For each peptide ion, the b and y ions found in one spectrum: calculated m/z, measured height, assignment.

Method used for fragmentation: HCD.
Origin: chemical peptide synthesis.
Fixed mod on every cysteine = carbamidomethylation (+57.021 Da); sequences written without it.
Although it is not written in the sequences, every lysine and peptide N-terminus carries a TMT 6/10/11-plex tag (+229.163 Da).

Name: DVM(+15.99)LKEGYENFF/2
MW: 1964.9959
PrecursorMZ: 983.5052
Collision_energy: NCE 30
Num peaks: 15
313.155 10 y2
345.197 89 b1
427.198 5 y3
444.266 40 b2
591.301 14 b3
595.846 54 b6²⁺
624.357 15 b7²⁺
704.385 10 b4
705.889 32 b8²⁺
770.410 67 b9²⁺
827.432 100 b10²⁺
900.966 84 b11²⁺
1061.643 7 b5
1190.686 9 b6
1262.625 16 y8

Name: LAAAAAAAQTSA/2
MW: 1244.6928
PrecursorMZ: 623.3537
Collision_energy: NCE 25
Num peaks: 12
177.087 12 y2
278.135 30 y3
343.254 4 b1
406.193 16 y4
414.291 4 b2
477.230 5 y5
556.366 11 b4
627.403 37 b5
698.440 70 b6
769.477 100 b7
840.514 84 b8
968.573 48 b9

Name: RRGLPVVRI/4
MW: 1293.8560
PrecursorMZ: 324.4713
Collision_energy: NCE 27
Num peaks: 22
132.102 2 y1
181.462 5 b2³⁺
200.469 19 b3³⁺
238.164 25 b4³⁺
270.515 84 b5³⁺
271.690 2 b2²⁺
288.203 18 y2
292.200 14 y5²⁺
300.201 12 b3²⁺
303.538 14 b6³⁺
303.871 6 y8³⁺
336.561 2 b7³⁺
356.743 11 b4²⁺
387.271 100 y3
388.594 2 b8³⁺
405.269 8 b5²⁺
454.803 13 b6²⁺
455.303 7 y8²⁺
486.340 25 y4
504.337 2 b7²⁺
583.393 19 y5
696.477 2 y6

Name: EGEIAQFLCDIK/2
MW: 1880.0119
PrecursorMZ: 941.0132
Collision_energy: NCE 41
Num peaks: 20
359.213 26 b1
376.276 49 y1
416.234 16 b2
489.360 62 y2
545.277 100 b3
604.387 10 y3
658.361 39 b4
729.398 34 b5
764.417 14 y4
857.457 34 b6
877.501 8 y5
1004.525 13 b7
1024.570 7 y6
1117.609 5 b8
1152.628 2 y7
1223.666 4 y8
1277.640 1 b9
1336.750 1 y9
1392.667 7 b10
1522.814 1 y11

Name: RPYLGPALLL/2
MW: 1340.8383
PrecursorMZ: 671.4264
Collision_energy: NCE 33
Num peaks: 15
132.102 2 y1
245.186 13 y2
386.271 6 b1
408.750 2 b5²⁺
457.276 5 b6²⁺
492.795 40 b7²⁺
526.360 1 y5
549.337 100 b8²⁺
583.381 1 y6
605.879 67 b9²⁺
759.471 2 b4
816.493 2 b5
956.582 2 y9
984.583 5 b7
1097.667 9 b8

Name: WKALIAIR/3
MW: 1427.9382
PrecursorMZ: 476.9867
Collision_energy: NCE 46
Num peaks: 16
175.119 100 y1
288.203 9 y2
359.240 12 y3
387.257 37 b2²⁺
416.250 13 b1
422.776 71 b3²⁺
472.324 9 y4
479.318 61 b4²⁺
507.355 4 y7²⁺
535.860 12 b5²⁺
571.379 7 b6²⁺
585.408 9 y5
656.445 13 y6
773.507 8 b2
844.545 4 b3
957.629 5 b4

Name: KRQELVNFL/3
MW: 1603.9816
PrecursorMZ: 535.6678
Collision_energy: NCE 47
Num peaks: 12
132.102 22 y1
279.170 11 y2
294.218 2 b1²⁺
372.268 11 b2²⁺
436.298 9 b3²⁺
500.819 100 b4²⁺
557.361 37 b5²⁺
587.428 2 b1
606.895 13 b6²⁺
663.917 25 b7²⁺
1000.630 2 b4
1113.714 1 b5

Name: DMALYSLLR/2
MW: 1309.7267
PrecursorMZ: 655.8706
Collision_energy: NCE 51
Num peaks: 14
175.119 55 y1
288.203 6 y2
345.197 57 b1
401.287 3 y3
476.238 56 b2
488.319 4 y4
547.275 100 b3
651.382 2 y5
660.359 56 b4
764.466 2 y6
823.422 9 b5
835.504 1 y7
910.454 3 b6
966.544 4 y8

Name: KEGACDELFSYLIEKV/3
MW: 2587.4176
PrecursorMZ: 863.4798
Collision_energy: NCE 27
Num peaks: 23
358.739 9 b2²⁺
422.768 4 b4²⁺
475.344 33 y2
502.784 9 b5²⁺
560.297 66 b6²⁺
604.387 71 y3
624.818 43 b7²⁺
681.360 90 b8²⁺
717.471 74 y4
754.895 82 b9²⁺
798.411 69 b10²⁺
830.555 54 y5
879.942 55 b11²⁺
936.484 68 b12²⁺
936.984 100 y14²⁺
993.026 32 b13²⁺
1057.548 20 b14²⁺
1080.650 42 y7
1227.719 15 y8
1340.803 5 y9
1361.714 6 b8
1469.845 5 y10
1508.782 5 b9

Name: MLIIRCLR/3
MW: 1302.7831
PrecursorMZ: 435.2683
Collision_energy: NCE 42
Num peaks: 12
175.119 61 y1
288.203 12 y2
302.671 2 y4²⁺
359.213 4 y5²⁺
361.211 100 b1
415.755 4 y6²⁺
428.786 15 b5²⁺
448.234 24 y3
472.297 10 y7²⁺
474.295 90 b2
508.801 2 b6²⁺
587.379 18 b3

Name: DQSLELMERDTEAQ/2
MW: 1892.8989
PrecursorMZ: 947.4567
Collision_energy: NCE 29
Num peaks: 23
147.076 24 y1
218.114 19 y2
345.197 99 b1
473.256 31 b2
560.288 24 b3
666.345 25 b9²⁺
673.372 28 b4
719.332 30 y6
723.858 83 b10²⁺
774.382 19 b11²⁺
802.414 67 b5
838.904 100 b12²⁺
848.374 15 y7
874.422 80 b13²⁺
915.498 62 b6
979.415 16 y8
1046.539 26 b7
1092.499 29 y9
1175.582 21 b8
1221.542 19 y10
1334.626 11 y11
1421.658 20 y12
1549.716 27 y13

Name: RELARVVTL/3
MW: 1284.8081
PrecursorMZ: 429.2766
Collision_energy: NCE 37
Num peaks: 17
132.102 100 y1
193.639 75 b1²⁺
233.150 85 y2
258.161 50 b2²⁺
314.703 10 b3²⁺
350.221 30 b4²⁺
386.258 10 y7²⁺
428.272 65 b5²⁺
477.806 25 b6²⁺
515.314 10 b2
527.340 25 b7²⁺
577.864 5 b8²⁺
587.388 10 y5
658.425 35 y6
699.435 10 b4
771.509 30 y7
900.551 15 y8

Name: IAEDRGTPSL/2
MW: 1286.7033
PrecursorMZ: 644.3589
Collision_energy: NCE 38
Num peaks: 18
132.102 3 y1
219.134 20 y2
316.187 100 y3
343.254 57 b1
407.735 36 b5²⁺
414.291 21 b2
417.234 5 y4
436.245 10 b6²⁺
486.769 20 b7²⁺
535.296 3 b8²⁺
543.334 31 b3
578.812 25 b9²⁺
630.357 36 y6
658.361 39 b4
745.384 18 y7
874.427 5 y8
945.464 30 y9
972.531 3 b7